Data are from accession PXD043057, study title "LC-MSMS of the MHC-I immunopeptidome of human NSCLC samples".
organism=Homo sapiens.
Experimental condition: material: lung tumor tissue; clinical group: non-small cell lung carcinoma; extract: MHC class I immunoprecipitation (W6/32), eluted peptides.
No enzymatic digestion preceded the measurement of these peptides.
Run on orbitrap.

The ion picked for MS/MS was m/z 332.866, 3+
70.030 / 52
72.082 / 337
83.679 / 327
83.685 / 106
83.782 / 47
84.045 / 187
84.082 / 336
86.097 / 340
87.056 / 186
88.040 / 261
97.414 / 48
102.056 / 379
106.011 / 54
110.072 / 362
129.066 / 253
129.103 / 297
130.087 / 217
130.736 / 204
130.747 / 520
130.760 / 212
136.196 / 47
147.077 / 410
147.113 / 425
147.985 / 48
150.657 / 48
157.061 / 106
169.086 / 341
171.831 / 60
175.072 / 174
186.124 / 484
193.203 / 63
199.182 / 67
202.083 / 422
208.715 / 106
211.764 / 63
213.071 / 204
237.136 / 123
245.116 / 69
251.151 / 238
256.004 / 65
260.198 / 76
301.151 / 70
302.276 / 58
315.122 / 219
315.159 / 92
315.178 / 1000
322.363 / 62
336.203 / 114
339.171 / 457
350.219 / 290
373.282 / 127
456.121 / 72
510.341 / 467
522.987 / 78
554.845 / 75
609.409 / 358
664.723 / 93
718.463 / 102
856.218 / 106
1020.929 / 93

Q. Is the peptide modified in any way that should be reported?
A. Modifications to report: none.

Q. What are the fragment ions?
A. y1 +K at 147.113; y2 +I at 260.198; y3 +L at 373.282; y4 +H at 510.341; y5 +V at 609.409; b2 +SS at 175.072; y1-H2O at 129.103; y1-NH3 at 130.087; b2-H2O at 157.061; a2 at 147.077; int SNV at 301.151; int VVH at 336.203; int VHL at 350.219; immonium V at 72.082; immonium K-NH3 at 84.082; immonium L/I at 86.097; immonium N at 87.056; immonium H at 110.072

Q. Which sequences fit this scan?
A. SSNVVHLIK, near certain, 99%